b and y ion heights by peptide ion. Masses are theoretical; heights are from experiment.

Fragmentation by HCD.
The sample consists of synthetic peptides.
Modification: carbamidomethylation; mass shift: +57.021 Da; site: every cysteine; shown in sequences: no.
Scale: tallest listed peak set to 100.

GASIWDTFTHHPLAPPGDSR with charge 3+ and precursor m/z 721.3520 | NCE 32
(129.0659 | 11) = b2
(175.1190 | 9) = y1
(216.0979 | 49) = b3
(262.1510 | 100) = y2
(314.6561 | 22) = y6^2
(329.1819 | 8) = b4
(350.1747 | 2) = y7^2
(377.1779 | 6) = y3
(434.1994 | 3) = y4
(455.2431 | 9) = y9^2
(515.2612 | 7) = b5
(523.7725 | 6) = y10^2
(531.2521 | 12) = y5
(592.3020 | 6) = y11^2
(628.3049 | 68) = y6
(642.8258 | 4) = y12^2
(699.3420 | 23) = y7
(716.3600 | 6) = y13^2
(732.3569 | 5) = b13^2
(766.8839 | 18) = y14^2
(767.8755 | 8) = b14^2
(812.4261 | 7) = y8
(816.4019 | 2) = b15^2
(824.3973 | 38) = y15^2
(909.4789 | 94) = y9
(917.4370 | 64) = y16^2
(950.9525 | 2) = b18^2
(973.9790 | 7) = y17^2
(1017.4951 | 4) = y18^2
(1046.5377 | 19) = y10
(1183.5967 | 5) = y11
(1253.5698 | 4) = b11
(1284.6444 | 3) = y12
(1534.7438 | 2) = b14

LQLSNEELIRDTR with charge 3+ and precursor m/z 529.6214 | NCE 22
(175.1190 | 1) = y1
(242.1499 | 26) = b2
(276.1666 | 7) = y2
(355.2340 | 3) = b3
(387.2350 | 1) = y6^2
(451.7563 | 1) = y7^2
(516.2776 | 1) = y8^2
(573.2991 | 3) = y9^2
(616.8151 | 25) = y10^2
(656.3488 | 4) = b11^2
(673.3572 | 100) = y11^2
(737.3864 | 9) = y12^2

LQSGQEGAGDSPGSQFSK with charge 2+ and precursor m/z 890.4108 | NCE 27
(147.1128 | 10) = y1
(234.1448 | 24) = y2
(242.1499 | 83) = b2
(329.1819 | 25) = b3
(381.2133 | 28) = y3
(386.2034 | 11) = b4
(509.2718 | 12) = y4
(514.2620 | 15) = b5
(596.3038 | 9) = y5
(633.7835 | 2) = y13^2
(643.3046 | 28) = b6
(653.3253 | 8) = y6
(697.8127 | 4) = y14^2
(700.3260 | 6) = b7
(726.3235 | 5) = y15^2
(750.3781 | 100) = y7
(769.8395 | 43) = y16^2
(771.3632 | 15) = b8
(828.3846 | 6) = b9
(833.8688 | 16) = y17^2
(837.4101 | 70) = y8
(943.4116 | 15) = b10
(952.4371 | 19) = y9
(1009.4585 | 89) = y10
(1030.4436 | 15) = b11
(1080.4956 | 24) = y11
(1137.5171 | 93) = y12
(1266.5597 | 52) = y13
(1271.5498 | 4) = b14
(1394.6183 | 11) = y14
(1399.6084 | 5) = b15
(1451.6398 | 20) = y15
(1538.6718 | 75) = y16
(1546.6769 | 3) = b16

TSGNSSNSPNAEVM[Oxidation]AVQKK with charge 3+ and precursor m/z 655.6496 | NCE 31
(147.1128 | 25) = y1
(189.0870 | 87) = b2
(246.1084 | 7) = b3
(275.2078 | 14) = y2
(360.1514 | 24) = b4
(360.7073 | 7) = y6^2
(403.2664 | 18) = y3
(410.2415 | 12) = y7^2
(447.1834 | 9) = b5
(502.3347 | 11) = y4
(510.2813 | 7) = y9^2
(573.3719 | 16) = y5
(615.8292 | 90) = y11^2
(659.3452 | 68) = y12^2
(716.3666 | 50) = y13^2
(720.4073 | 24) = y6
(735.2904 | 5) = b8
(759.8827 | 71) = y14^2
(803.3987 | 81) = y15^2
(819.4757 | 23) = y7
(860.4202 | 35) = y16^2
(888.9309 | 100) = y17^2
(932.4469 | 16) = y18^2
(948.5182 | 18) = y8
(1019.5554 | 11) = y9
(1133.5983 | 8) = y10
(1146.4658 | 6) = b12
(1230.6511 | 35) = y11
(1317.6831 | 7) = y12

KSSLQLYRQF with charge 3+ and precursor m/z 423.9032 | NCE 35
(166.0863 | 17) = y1
(216.1343 | 16) = b2
(272.6581 | 2) = b5^2
(294.1448 | 6) = y2
(303.1663 | 11) = b3
(416.2504 | 41) = b4
(450.2459 | 31) = y3
(488.7823 | 3) = b8^2
(544.3090 | 20) = b5
(613.3093 | 100) = y4
(657.3930 | 4) = b6
(726.3933 | 60) = y5
(854.4519 | 2) = y6

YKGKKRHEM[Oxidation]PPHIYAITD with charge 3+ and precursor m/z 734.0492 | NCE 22
(134.0448 | 7) = y1
(235.0925 | 72) = y2
(292.1656 | 7) = b2
(348.1765 | 16) = y3
(419.2137 | 6) = y4
(514.2934 | 2) = b8^2
(582.2770 | 10) = y5
(587.8111 | 5) = b9^2
(695.3610 | 4) = y6
(753.3934 | 30) = b12^2
(809.9354 | 33) = b13^2
(862.4329 | 3) = y14^2
(891.4670 | 25) = b14^2
(926.9856 | 57) = b15^2
(954.9911 | 22) = y16^2
(983.5276 | 100) = b16^2
(1026.5255 | 4) = y9
(1034.0515 | 8) = b17^2

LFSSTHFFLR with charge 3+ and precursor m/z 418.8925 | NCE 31
(175.1190 | 24) = y1
(261.1598 | 10) = b2
(288.2030 | 10) = y2
(360.2030 | 69) = y5^2
(410.7269 | 28) = y6^2
(435.2714 | 40) = y3
(454.2429 | 26) = y7^2
(497.7589 | 90) = y8^2
(571.2931 | 35) = y9^2
(582.3398 | 100) = y4
(719.3987 | 49) = y5
(820.4464 | 21) = y6
(907.4785 | 20) = y7
(994.5105 | 11) = y8

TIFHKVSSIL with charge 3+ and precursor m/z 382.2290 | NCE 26
(132.1019 | 100) = y1
(215.1390 | 28) = b2
(450.7505 | 4) = b8^2
(465.7740 | 4) = y8^2
(499.2664 | 6) = b4
(507.2926 | 4) = b9^2
(627.3613 | 7) = b5
(726.4297 | 6) = b6
(813.4617 | 6) = b7
(900.4938 | 5) = b8

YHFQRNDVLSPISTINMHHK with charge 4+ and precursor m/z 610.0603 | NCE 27
(147.1128 | 22) = y1
(284.1717 | 20) = y2
(301.1295 | 61) = b2
(390.2027 | 16) = y6^2
(421.2306 | 15) = y3
(423.7039 | 6) = b6^2
(440.7265 | 9) = y7^2
(448.1979 | 11) = b3
(481.2174 | 32) = b7^2
(484.2426 | 16) = y8^2
(530.7516 | 33) = b8^2
(552.2711 | 17) = y4
(569.2945 | 26) = y15^3
(587.2936 | 31) = b9^2
(589.3110 | 39) = y10^2
(630.8096 | 100) = b10^2
(632.8270 | 28) = y11^2
(664.0144 | 6) = y17^3
(666.3140 | 57) = y5
(679.3360 | 18) = b11^2
(689.3690 | 14) = y12^2
(713.0372 | 52) = y18^3
(735.8781 | 26) = b12^2
(779.3940 | 34) = b13^2
(779.3981 | 34) = y6
(796.4167 | 8) = y14^2
(829.9179 | 8) = b14^2
(880.4458 | 19) = y7
(943.4814 | 7) = b16^2
(967.4778 | 37) = y8
(1009.0016 | 8) = b17^2
(1260.6119 | 11) = b10

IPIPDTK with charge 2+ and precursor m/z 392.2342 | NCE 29
(147.1128 | 4) = y1
(211.1441 | 35) = b2
(230.6237 | 1) = y4^2
(248.1605 | 50) = y2
(324.2282 | 3) = b3
(335.6921 | 18) = y6^2
(363.1874 | 4) = y3
(460.2402 | 100) = y4
(536.3079 | 3) = b5
(573.3243 | 12) = y5
(670.3770 | 23) = y6